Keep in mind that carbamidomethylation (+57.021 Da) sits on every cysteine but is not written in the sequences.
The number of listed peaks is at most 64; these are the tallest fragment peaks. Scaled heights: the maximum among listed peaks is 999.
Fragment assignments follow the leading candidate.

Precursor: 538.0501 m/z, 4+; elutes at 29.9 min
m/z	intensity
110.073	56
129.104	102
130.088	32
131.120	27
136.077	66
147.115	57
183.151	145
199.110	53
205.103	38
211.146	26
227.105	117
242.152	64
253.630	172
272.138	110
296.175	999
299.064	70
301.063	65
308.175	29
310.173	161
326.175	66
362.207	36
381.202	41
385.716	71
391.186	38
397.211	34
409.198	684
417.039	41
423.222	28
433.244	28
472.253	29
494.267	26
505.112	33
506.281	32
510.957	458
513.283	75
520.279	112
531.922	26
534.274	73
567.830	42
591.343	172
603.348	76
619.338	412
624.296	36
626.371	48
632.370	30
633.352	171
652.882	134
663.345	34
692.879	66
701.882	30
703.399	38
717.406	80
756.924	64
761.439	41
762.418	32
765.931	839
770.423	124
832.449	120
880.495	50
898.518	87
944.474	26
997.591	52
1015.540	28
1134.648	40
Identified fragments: 147.115 [y1 +K] | 362.207 [y3 +SQ] | 433.244 [y4 +A] | 520.279 [y5 +S] | 770.423 [y7 +HL] | 385.716 [y7 2+] | 898.518 [y8 +K] | 997.591 [y9 +V] | 1134.648 [y10 +H] | 567.830 [y10 2+] | 603.348 [y11 2+ +A] | 652.882 [y12 2+ +V] | 717.406 [y13 2+ +E] | 765.931 [y14 2+ +P] | 510.957 [y14 3+] | 272.138 [b2 +RD] | 409.198 [b3 +H] | 205.103 [b3 2+] | 253.630 [b4 2+ +P] | 619.338 [b5 +L] | 310.173 [b5 2+] | 423.222 [b7 2+ +PE] | 1015.540 [b9 +VA] | 506.281 [b13 3+] | 129.104 [y1-H2O] | 130.088 [y1-NH3] | 756.924 [y14-H2O 2+] | 391.186 [b3-H2O] | 381.202 [a3] | 591.343 [a5] | 183.151 [int PL-CO] | 199.110 [int PE-CO] | 211.146 [int PL] | 227.105 [int PE] | 308.175 [int VAH] | 326.175 [int PEV] | 397.211 [int PEVA] | 534.274 [int PEVAH] | 110.073 [immonium H]
Proposed peptide: RDHPLPEVAHVKHLSASQK - 99%
Mass error: +7.5 ppm | Matched intensity: 69% | Cleavages seen: 16 of 18 | Taxon: Homo sapiens

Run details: The sample under study is from Homo sapiens. Protease for the digest: trypsin. Acquired with HCD fragmentation.